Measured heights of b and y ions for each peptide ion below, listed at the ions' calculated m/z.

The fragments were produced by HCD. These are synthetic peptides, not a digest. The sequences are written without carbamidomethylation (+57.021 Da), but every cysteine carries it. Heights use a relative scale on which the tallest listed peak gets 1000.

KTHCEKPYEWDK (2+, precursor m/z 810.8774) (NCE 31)
    productMz 147.113; rel 140; annotation y1
    productMz 230.150; rel 50; annotation b2
    productMz 262.140; rel 320; annotation y2
    productMz 367.209; rel 180; annotation b3
    productMz 448.219; rel 390; annotation y3
    productMz 522.750; rel 20; annotation b8^2
    productMz 527.240; rel 80; annotation b4
    productMz 577.262; rel 150; annotation y4
    productMz 587.271; rel 100; annotation b9^2
    productMz 627.777; rel 70; annotation y9^2
    productMz 656.282; rel 190; annotation b5
    productMz 680.311; rel 140; annotation b10^2
    productMz 696.306; rel 1000; annotation y10^2
    productMz 737.825; rel 570; annotation b11^2
    productMz 740.325; rel 50; annotation y5
    productMz 746.830; rel 610; annotation y11^2
    productMz 784.377; rel 340; annotation b6
    productMz 837.378; rel 610; annotation y6
    productMz 965.473; rel 190; annotation y7
    productMz 1044.493; rel 100; annotation b8
    productMz 1094.515; rel 150; annotation y8
    productMz 1173.536; rel 230; annotation b9
    productMz 1254.546; rel 320; annotation y9
    productMz 1359.615; rel 90; annotation b10
    productMz 1391.605; rel 100; annotation y10
    productMz 1474.642; rel 70; annotation b11
    productMz 1492.653; rel 80; annotation y11

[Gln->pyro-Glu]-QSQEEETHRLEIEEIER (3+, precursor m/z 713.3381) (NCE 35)
    productMz 175.119; rel 620; annotation y1
    productMz 199.071; rel 230; annotation b2
    productMz 304.162; rel 80; annotation y2
    productMz 327.130; rel 550; annotation b3
    productMz 417.246; rel 220; annotation y3
    productMz 456.173; rel 250; annotation b4
    productMz 546.288; rel 240; annotation y4
    productMz 554.736; rel 140; annotation b9^2
    productMz 593.825; rel 440; annotation y9^2
    productMz 662.354; rel 600; annotation y10^2
    productMz 675.331; rel 290; annotation y5
    productMz 675.800; rel 160; annotation b11^2
    productMz 712.878; rel 960; annotation y11^2
    productMz 732.342; rel 50; annotation b12^2
    productMz 777.400; rel 880; annotation y12^2
    productMz 788.415; rel 390; annotation y6
    productMz 796.863; rel 40; annotation b13^2
    productMz 841.921; rel 1000; annotation y13^2
    productMz 861.384; rel 70; annotation b14^2
    productMz 906.442; rel 700; annotation y14^2
    productMz 917.457; rel 170; annotation y7
    productMz 970.471; rel 70; annotation y15^2
    productMz 1030.542; rel 250; annotation y8

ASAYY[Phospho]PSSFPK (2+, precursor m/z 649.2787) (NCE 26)
    productMz 147.113; rel 10; annotation y1
    productMz 159.076; rel 100; annotation b2
    productMz 230.114; rel 60; annotation b3
    productMz 244.166; rel 140; annotation y2
    productMz 391.234; rel 30; annotation y3
    productMz 393.177; rel 60; annotation b4
    productMz 453.194; rel 20; annotation y7^2
    productMz 534.726; rel 740; annotation y8^2
    productMz 565.298; rel 20; annotation y5
    productMz 570.244; rel 790; annotation y9^2
    productMz 613.760; rel 150; annotation y10^2
    productMz 636.207; rel 140; annotation b5
    productMz 662.351; rel 1000; annotation y6
    productMz 905.380; rel 430; annotation y7
    productMz 1054.392; rel 10; annotation b9
    productMz 1068.444; rel 320; annotation y8
    productMz 1139.481; rel 140; annotation y9
    productMz 1226.513; rel 10; annotation y10

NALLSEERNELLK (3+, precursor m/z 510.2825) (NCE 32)
    productMz 147.113; rel 20; annotation y1
    productMz 186.087; rel 410; annotation b2
    productMz 187.144; rel 40; annotation y3^2
    productMz 299.171; rel 390; annotation b3
    productMz 386.737; rel 50; annotation y6^2
    productMz 412.255; rel 10; annotation b4
    productMz 451.259; rel 110; annotation y7^2
    productMz 515.780; rel 170; annotation y8^2
    productMz 559.296; rel 1000; annotation y9^2
    productMz 615.838; rel 740; annotation y10^2
    productMz 672.380; rel 300; annotation y11^2
    productMz 707.899; rel 50; annotation y12^2
    productMz 772.468; rel 190; annotation y6
    productMz 901.510; rel 190; annotation y7
    productMz 1030.553; rel 100; annotation y8
    productMz 1117.585; rel 260; annotation y9
    productMz 1230.669; rel 20; annotation y10

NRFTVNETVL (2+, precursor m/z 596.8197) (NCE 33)
    productMz 132.102; rel 156; annotation y1
    productMz 231.170; rel 312; annotation y2
    productMz 271.151; rel 156; annotation b2
    productMz 366.693; rel 78; annotation b6^2
    productMz 418.220; rel 78; annotation b3
    productMz 431.214; rel 125; annotation b7^2
    productMz 481.738; rel 94; annotation b8^2
    productMz 519.267; rel 375; annotation b4
    productMz 539.798; rel 31; annotation y9^2
    productMz 575.304; rel 31; annotation y5
    productMz 618.336; rel 922; annotation b5
    productMz 732.379; rel 781; annotation b6
    productMz 861.421; rel 969; annotation b7
    productMz 962.469; rel 1000; annotation b8
    productMz 1061.537; rel 156; annotation b9

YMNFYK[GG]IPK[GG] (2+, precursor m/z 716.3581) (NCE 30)
    productMz 261.156; rel 90; annotation y1
    productMz 295.111; rel 70; annotation b2
    productMz 358.208; rel 1000; annotation y2
    productMz 409.154; rel 90; annotation b3
    productMz 471.293; rel 100; annotation y3
    productMz 556.222; rel 30; annotation b4
    productMz 713.430; rel 30; annotation y4
    productMz 719.286; rel 20; annotation b5
    productMz 876.494; rel 40; annotation y5
    productMz 961.424; rel 60; annotation b6
    productMz 1023.562; rel 20; annotation y6
    productMz 1074.508; rel 50; annotation b7
    productMz 1137.605; rel 30; annotation y7

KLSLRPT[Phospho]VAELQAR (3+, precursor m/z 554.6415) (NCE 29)
    productMz 175.119; rel 50; annotation y1
    productMz 242.186; rel 50; annotation b2
    productMz 246.156; rel 10; annotation y2
    productMz 299.705; rel 20; annotation b5^2
    productMz 348.232; rel 10; annotation b6^2
    productMz 374.215; rel 30; annotation y3
    productMz 438.739; rel 20; annotation b7^2
    productMz 487.299; rel 80; annotation y4
    productMz 523.792; rel 10; annotation b9^2
    productMz 532.760; rel 20; annotation y9^2
    productMz 588.313; rel 30; annotation b10^2
    productMz 598.404; rel 20; annotation b5
    productMz 610.811; rel 30; annotation y10^2
    productMz 616.341; rel 80; annotation y5
    productMz 644.855; rel 20; annotation b11^2
    productMz 667.353; rel 70; annotation y11^2
    productMz 687.378; rel 140; annotation y6
    productMz 710.869; rel 1000; annotation y12^2
    productMz 767.411; rel 790; annotation y13^2
    productMz 786.447; rel 140; annotation y7
    productMz 1064.514; rel 20; annotation y9

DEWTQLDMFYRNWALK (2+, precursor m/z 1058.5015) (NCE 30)
    productMz 147.113; rel 220; annotation y1
    productMz 245.077; rel 150; annotation b2
    productMz 260.197; rel 530; annotation y2
    productMz 331.234; rel 400; annotation y3
    productMz 431.156; rel 550; annotation b3
    productMz 532.204; rel 180; annotation b4
    productMz 787.457; rel 230; annotation y6
    productMz 792.903; rel 380; annotation y12^2
    productMz 843.427; rel 640; annotation y13^2
    productMz 936.467; rel 1000; annotation y14^2
    productMz 950.521; rel 450; annotation y7
    productMz 1000.988; rel 630; annotation y15^2
    productMz 1097.589; rel 210; annotation y8
    productMz 1228.630; rel 610; annotation y9
    productMz 1343.656; rel 750; annotation y10
    productMz 1456.741; rel 500; annotation y11
    productMz 1584.799; rel 180; annotation y12
    productMz 1599.690; rel 150; annotation b12

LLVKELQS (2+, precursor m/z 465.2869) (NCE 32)
    productMz 106.050; rel 320; annotation y1
    productMz 227.175; rel 900; annotation b2
    productMz 234.108; rel 120; annotation y2
    productMz 326.244; rel 100; annotation b3
    productMz 347.193; rel 60; annotation y3
    productMz 408.745; rel 30; annotation y7^2
    productMz 454.339; rel 50; annotation b4
    productMz 583.381; rel 430; annotation b5
    productMz 604.330; rel 330; annotation y5
    productMz 696.465; rel 340; annotation b6
    productMz 703.398; rel 1000; annotation y6
    productMz 816.483; rel 230; annotation y7
    productMz 824.524; rel 60; annotation b7